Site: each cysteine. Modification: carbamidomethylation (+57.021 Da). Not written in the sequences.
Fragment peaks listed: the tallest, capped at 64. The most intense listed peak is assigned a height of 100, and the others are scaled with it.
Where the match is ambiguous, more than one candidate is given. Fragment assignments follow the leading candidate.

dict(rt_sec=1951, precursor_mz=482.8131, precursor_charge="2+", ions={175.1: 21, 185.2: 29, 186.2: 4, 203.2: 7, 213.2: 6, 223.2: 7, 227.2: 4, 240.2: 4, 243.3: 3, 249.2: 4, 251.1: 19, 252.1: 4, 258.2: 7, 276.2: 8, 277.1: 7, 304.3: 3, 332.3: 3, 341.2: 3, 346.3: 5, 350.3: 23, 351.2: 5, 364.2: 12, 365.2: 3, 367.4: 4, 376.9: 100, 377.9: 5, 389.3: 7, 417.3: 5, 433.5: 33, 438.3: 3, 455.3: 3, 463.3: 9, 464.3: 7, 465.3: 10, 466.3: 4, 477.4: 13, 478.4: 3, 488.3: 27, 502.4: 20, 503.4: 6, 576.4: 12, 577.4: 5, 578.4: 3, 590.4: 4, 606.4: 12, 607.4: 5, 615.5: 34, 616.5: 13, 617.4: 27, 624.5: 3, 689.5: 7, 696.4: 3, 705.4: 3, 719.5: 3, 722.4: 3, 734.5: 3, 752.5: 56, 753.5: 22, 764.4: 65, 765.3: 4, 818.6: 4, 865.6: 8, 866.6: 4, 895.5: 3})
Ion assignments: 276.2 (y2), 389.3 (y3), 502.4 (y4), 615.5 (y5), 752.5 (y6), 376.9 (y6++), 865.6 (y7), 433.5 (y7++), 213.2 (b2), 350.3 (b3), 463.3 (b4), 576.4 (b5), 689.5 (b6), 818.6 (b7), 258.2 (y2-H2O), 734.5 (y6-H2O), 332.3 (b3-H2O), 185.2 (a2), 351.2 (b3 isotope), 503.4 (y4 isotope), 577.4 (b5 isotope), 616.5 (y5 isotope), 753.5 (y6 isotope), 866.6 (y7 isotope)
Suggested sequence: VLHLLLEK (prob. 99%)
Modifications: none
Formula: C46H81N11O11
Error: -0.1 ppm
Share of listed intensity explained: 56%
Cleavages seen: 7 of 7
Neutral mass: 963.612 Da

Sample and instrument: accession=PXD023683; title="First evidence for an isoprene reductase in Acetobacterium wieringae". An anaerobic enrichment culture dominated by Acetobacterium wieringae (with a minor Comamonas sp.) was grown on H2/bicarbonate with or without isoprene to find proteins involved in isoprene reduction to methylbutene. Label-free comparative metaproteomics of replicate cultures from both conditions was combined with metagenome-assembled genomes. Conditions of this sample: organism: enrichment culture (Acetobacterium wieringae and Comamonas sp.); material: cells; medium: H2/bicarbonate minimal medium; treatment: isoprene; time: 10 days. The enzyme used for digestion was trypsin. MS2 spectra: HCD, acquired on Orbitrap Fusion Lumos. Fragment m/z values are accurate only to about 0.5.